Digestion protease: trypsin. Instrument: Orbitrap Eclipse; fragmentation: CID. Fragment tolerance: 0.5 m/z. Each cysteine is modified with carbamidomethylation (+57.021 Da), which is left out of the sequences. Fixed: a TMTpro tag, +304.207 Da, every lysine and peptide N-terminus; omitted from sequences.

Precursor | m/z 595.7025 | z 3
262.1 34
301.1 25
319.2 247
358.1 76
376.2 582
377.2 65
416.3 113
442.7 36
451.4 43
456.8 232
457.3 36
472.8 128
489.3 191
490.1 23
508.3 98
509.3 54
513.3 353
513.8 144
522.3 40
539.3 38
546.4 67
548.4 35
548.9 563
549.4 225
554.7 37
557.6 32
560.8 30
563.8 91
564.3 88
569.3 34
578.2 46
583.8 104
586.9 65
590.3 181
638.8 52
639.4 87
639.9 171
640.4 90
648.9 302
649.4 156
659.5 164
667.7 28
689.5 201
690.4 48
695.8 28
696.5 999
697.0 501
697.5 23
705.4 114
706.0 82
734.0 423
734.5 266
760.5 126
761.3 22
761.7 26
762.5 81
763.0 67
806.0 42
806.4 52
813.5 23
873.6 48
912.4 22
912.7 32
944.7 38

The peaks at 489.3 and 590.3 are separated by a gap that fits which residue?
The spacing comes out at 101.0. That corresponds to threonine (T), residue mass 101.0.

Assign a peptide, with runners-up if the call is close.
1. LGALPGVLAVTLGGSR - 99%

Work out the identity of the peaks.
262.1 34 y2
301.1 25 ?
319.2 247 y3
358.1 76 ?
376.2 582 y4
377.2 65 y4 iso1
416.3 113 ?
442.7 36 ?
451.4 43 ?
456.8 232 ?
457.3 36 b2-H2O
472.8 128 ?
489.3 191 y5
490.1 23 y5 iso1
508.3 98 ?
509.3 54 ?
513.3 353 b8++
513.8 144 ?
522.3 40 ?
539.3 38 ?
546.4 67 b3
548.4 35 ?
548.9 563 b9++
549.4 225 ?
554.7 37 ?
557.6 32 ?
560.8 30 ?
563.8 91 y12++
564.3 88 ?
569.3 34 ?
578.2 46 ?
583.8 104 ?
586.9 65 ?
590.3 181 y6
638.8 52 ?
639.4 87 ?
639.9 171 ?
640.4 90 ?
648.9 302 b11++
649.4 156 ?
659.5 164 b4
667.7 28 ?
689.5 201 y7
690.4 48 y7 iso1
695.8 28 ?
696.5 999 b12-H2O++
697.0 501 ?
697.5 23 ?
705.4 114 b12++
706.0 82 ?
734.0 423 b13++
734.5 266 ?
760.5 126 y8
761.3 22 y8 iso1
761.7 26 ?
762.5 81 b14++
763.0 67 ?
806.0 42 ?
806.4 52 ?
813.5 23 b6
873.6 48 y9
912.4 22 ?
912.7 32 b7
944.7 38 ?

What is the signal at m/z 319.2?
At m/z 319.2 the ion is y3, which denotes the last 3 residues (GSR), charge 1+.

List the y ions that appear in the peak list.
y2, y3, y4, y5, y6, y7, y8, y9 and y12.

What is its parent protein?
Polymerase nucleotidyl transferase domain-containing protein (KY5_1927c, A0A291Q626), residues 18 to 33.

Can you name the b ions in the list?
b3, b4, b6, b7, b8, b9, b11, b12, b13 and b14.